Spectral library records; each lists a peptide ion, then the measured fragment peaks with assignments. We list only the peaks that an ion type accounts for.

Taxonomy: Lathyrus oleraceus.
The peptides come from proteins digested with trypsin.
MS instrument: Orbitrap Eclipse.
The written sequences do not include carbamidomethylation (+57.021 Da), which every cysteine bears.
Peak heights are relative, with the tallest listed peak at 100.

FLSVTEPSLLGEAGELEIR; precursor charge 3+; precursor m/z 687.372
(120.081;29) [imm F]
(175.119;16) [y1]
(187.071;12) [int. GE]
(201.123;7) [int. LS]
(233.165;23) [a2]
(261.160;8) [b2]
(288.203;19) [y2]
(298.177;8) [int. PSL]
(330.183;8) [b3-H2O]
(417.248;8) [y3]
(530.330;22) [y4]
(677.351;10) [b6]
(692.375;9) [y13 2+]
(716.396;80) [y6]
(787.434;57) [y7]
(843.424;16) [b8-H2O]
(916.472;20) [y8]
(955.486;7) [y9-H2O]
(973.496;100) [y9]
(974.514;20) [b9]
(1086.580;19) [y10]
(1383.747;11) [y13]
Est. probability: 0.99

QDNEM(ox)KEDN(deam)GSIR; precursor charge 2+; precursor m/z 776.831
(175.118;10) [y1]
(432.256;39) [y4]
(470.154;11) [b4-NH3]
(533.744;6) [y9 2+]
(547.286;27) [y5]
(623.291;12) [y11-CH4SO 2+]
(655.293;16) [y11 2+]
(662.310;14) [y6]
(744.835;61) [precursor-CH4SO 2+]
(767.827;86) [precursor-H2O 2+]
(768.320;100) [precursor-NH3 2+]
(791.354;27) [y7]
(919.449;20) [y8]
(1002.482;11) [y9-CH4SO]
(1066.484;7) [y9]
Est. probability: 0.99

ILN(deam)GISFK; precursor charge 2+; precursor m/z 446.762
(84.081;6) [imm K-NH3]
(86.096;100) [imm L/I]
(120.081;6) [imm F]
(129.102;11) [y1-H2O]
(130.086;5) [y1-NH3]
(147.113;11) [y1]
(199.181;40) [a2]
(201.123;3) [int. IS]
(227.176;6) [b2]
(229.119;1) [int. LN(deam)]
(240.135;2) [int. GIS-H2O]
(258.145;4) [int. GIS]
(276.170;2) [y2-H2O]
(286.140;8) [int. LN(deam)G]
(294.182;14) [y2]
(363.203;2) [y3-H2O]
(373.172;5) [int. N(deam)GIS]
(381.214;27) [y3]
(494.297;3) [y4]
(551.319;22) [y5]
(648.335;3) [y6-H2O]
(666.346;53) [y6]
(761.419;2) [y7-H2O]
(779.429;30) [y7]
Est. probability: 0.99

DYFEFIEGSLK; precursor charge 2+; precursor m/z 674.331
(120.080;36) [imm F]
(129.102;6) [y1-H2O]
(130.086;4) [y1-NH3]
(136.075;18) [imm Y]
(147.112;6) [y1]
(249.123;16) [int. FE-CO]
(251.102;100) [a2]
(260.197;3) [y2]
(277.118;21) [int. FE]
(279.098;25) [b2]
(347.229;4) [y3]
(404.251;18) [y4]
(424.188;7) [int. FEF]
(426.167;9) [b3]
(515.283;6) [y5-H2O]
(533.294;23) [y5]
(555.210;4) [b4]
(646.378;25) [y6]
(775.435;3) [y7-H2O]
(793.446;59) [y7]
(904.482;9) [y8-H2O]
(922.490;46) [y8]
(1069.557;41) [y9]
Est. probability: 0.90